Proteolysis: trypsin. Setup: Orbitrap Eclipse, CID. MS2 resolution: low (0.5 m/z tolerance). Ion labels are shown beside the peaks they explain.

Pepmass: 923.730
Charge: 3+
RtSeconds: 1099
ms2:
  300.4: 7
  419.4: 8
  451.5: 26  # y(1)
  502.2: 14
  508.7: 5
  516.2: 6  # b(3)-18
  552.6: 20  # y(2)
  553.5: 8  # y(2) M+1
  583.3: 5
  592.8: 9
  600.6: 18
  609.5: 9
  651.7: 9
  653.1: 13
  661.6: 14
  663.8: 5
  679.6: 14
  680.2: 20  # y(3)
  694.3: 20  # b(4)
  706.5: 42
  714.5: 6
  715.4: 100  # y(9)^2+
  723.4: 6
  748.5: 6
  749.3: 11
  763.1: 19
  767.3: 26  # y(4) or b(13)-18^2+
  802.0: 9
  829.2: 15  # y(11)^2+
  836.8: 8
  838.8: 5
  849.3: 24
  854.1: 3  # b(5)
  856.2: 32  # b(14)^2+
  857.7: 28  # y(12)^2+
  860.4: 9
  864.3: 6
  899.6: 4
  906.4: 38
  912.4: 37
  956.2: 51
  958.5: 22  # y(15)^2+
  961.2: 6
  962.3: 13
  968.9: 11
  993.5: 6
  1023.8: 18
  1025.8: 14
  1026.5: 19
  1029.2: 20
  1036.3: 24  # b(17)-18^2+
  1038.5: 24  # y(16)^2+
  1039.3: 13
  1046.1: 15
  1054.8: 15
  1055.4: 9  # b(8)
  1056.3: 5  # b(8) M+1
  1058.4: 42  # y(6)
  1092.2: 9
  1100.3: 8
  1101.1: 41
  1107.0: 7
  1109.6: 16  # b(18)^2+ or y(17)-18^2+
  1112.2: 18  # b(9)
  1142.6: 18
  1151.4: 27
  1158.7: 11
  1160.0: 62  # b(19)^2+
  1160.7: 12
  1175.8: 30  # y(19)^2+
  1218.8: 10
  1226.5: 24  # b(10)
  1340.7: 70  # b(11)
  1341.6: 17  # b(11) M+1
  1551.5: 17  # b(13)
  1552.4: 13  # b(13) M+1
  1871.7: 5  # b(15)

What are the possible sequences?
[TMTpro]-DGGC[Carbamidomethyl]C[Carbamidomethyl]GGSGNNPNC[Carbamidomethyl]C[Carbamidomethyl]MSQTK[TMTpro]
Match confidence: secure
Alternatives: none

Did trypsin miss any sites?
It has none.